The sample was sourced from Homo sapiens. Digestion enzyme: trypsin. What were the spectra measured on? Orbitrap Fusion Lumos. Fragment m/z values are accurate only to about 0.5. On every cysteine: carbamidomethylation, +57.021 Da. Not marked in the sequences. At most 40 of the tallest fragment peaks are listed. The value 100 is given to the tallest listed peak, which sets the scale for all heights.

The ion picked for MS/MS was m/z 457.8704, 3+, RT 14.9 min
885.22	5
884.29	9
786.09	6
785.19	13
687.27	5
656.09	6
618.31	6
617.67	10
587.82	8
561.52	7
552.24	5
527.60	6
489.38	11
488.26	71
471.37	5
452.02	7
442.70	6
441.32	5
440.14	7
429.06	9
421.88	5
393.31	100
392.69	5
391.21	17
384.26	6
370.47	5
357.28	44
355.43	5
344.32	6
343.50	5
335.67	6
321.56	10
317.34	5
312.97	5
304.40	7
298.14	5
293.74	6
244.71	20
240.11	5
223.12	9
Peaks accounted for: 785.19 is b10 | 393.31 is b10^2 | 440.14 is y4-H2O | 786.09 is b10+i
Leading candidate: GPGAGAADGMEEPGR (60%)